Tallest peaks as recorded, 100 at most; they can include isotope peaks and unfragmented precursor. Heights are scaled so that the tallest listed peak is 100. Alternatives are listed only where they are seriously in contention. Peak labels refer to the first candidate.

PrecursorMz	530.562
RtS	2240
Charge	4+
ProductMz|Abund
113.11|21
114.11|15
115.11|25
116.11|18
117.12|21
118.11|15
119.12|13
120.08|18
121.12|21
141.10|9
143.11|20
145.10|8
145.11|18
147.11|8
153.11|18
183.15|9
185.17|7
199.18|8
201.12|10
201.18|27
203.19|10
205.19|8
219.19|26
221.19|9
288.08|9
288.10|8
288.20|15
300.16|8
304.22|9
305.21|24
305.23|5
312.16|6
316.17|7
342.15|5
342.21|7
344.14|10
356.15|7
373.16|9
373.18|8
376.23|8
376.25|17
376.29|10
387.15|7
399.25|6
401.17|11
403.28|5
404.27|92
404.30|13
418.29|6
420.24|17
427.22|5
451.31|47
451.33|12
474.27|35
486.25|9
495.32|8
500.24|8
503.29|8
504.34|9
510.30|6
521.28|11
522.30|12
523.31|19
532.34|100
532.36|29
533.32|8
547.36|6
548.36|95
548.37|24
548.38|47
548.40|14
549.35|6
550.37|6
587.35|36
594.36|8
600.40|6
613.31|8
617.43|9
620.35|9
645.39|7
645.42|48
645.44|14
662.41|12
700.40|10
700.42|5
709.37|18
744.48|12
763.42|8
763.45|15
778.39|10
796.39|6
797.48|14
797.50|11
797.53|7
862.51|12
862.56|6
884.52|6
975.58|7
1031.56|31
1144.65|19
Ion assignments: 451.31 y(1) +K[iTRAQ8plex], 548.37 y(2) +P, 662.41 y(3) +N, 763.45 y(4) +T, 862.51 y(5) +V, 404.27 b(1) +[iTRAQ8plex]-V, 532.34 b(2) +Q, 645.42 b(3) +I, 744.48 b(4) +V, 1031.56 b(7) +GDD, 1144.65 b(8) +L, 645.39 y(3)-NH3, 376.29 a(1), 504.34 a(2), 617.43 a(3), 288.08 GDD internal, 344.14 DDL internal, 305.21 intact tag, 113.11 reporter, 114.11 reporter, 115.11 reporter, 116.11 reporter, 117.12 reporter, 118.11 reporter, 119.12 reporter, 121.12 reporter
Potential peptides:
- [iTRAQ8plex]-VQIVGDDLLVTNPK[iTRAQ8plex] | 0.99
Modifications: an iTRAQ 8-plex tag on the N-terminus and an iTRAQ 8-plex tag on K14 | Molecular formula: C81[13C]14H163N23[15N]2O28 | Share of listed intensity explained: 41% | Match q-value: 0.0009 | Neutral mass: 2118.219 Da | Stretches of unproven order: G5-D7

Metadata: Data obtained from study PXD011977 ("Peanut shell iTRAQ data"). In terms of species, the sample is from Arachis hypogaea. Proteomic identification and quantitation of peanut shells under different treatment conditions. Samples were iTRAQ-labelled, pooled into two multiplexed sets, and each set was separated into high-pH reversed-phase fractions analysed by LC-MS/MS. Conditions of this sample: run type: fraction series; material: shell; extract: high-pH reversed-phase peptide fraction; itraq channels: mixed treatment conditions. Digested with trypsin. Which instrument? TripleTOF 5600.